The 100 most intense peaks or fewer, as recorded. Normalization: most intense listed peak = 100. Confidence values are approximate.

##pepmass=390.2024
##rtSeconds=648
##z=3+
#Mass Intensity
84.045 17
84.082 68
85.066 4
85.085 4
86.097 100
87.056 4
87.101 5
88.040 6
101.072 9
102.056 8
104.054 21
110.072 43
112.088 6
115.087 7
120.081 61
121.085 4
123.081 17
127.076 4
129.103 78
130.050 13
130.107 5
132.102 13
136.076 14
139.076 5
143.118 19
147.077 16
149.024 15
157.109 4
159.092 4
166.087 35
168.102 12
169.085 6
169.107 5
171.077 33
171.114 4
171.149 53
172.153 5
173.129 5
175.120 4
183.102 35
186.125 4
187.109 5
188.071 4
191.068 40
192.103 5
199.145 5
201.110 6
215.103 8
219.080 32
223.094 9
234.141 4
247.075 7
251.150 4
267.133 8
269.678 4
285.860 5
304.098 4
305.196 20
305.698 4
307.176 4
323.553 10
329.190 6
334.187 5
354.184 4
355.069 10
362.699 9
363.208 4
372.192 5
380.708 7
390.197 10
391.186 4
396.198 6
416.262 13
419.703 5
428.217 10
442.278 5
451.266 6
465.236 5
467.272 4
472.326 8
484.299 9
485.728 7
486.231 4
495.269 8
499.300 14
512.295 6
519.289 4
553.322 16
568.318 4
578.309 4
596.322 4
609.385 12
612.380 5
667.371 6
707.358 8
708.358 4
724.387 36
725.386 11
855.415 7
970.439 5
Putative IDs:
1. VVDMGNHRIQ (confidence 99%)
Modifications: none
Molecular formula: C48H81N17O15S
Precursor error: +3.0 ppm
Matched intensity: 36%
Bond coverage: 7 of 9
Source protein: Putative NHL repeat protein (NITMOv2_1342, A0A0K2G9Z7)
Location: 841-850
Peptide ends: one end was not made by the enzyme
Explained peaks: 86.097 [imm. L/I]; 171.149 [a2]; 110.072 [imm. H]; 724.387 [y6]; 104.054 [imm. M]; 84.045 [imm. Q-NH3]; 147.077 [y1]; 553.322 [y4]; 416.262 [y3]; 130.050 [y1-NH3]; 725.386 [y6 iso1]; 428.217 [y7²⁺]; 101.072 [imm. Q]; 362.699 [y6²⁺]; 707.358 [y6-NH3]; 485.728 [y8²⁺]; 667.371 [y5]; 112.088 [imm. R-NH3]; 88.040 [imm. D]; 199.145 [b2]; 465.236 [int GNHR]; 87.101 [imm. L/I iso1]; 419.703 [y7-NH3²⁺]; 172.153 [a2 iso1]; 334.187 [y5²⁺]; 354.184 [y6-NH3²⁺]; 87.056 [imm. N]; 486.231 [y8²⁺ iso1]; 304.098 [int DMG]; 708.358 [y6-NH3 iso1]

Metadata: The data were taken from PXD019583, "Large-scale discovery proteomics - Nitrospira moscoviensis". The sample derives from Nitrospira moscoviensis. Sample conditions: strain: M-1; genome: NZ_CP011801.1; material: cells; medium: NOB mineral salts medium with nitrite; setting: membrane bioreactor, steady state; extract: membrane protein fraction (DDM solubilised). Proteins were subjected to digestion with chymotrypsin. Instrument for these spectra: Q Exactive.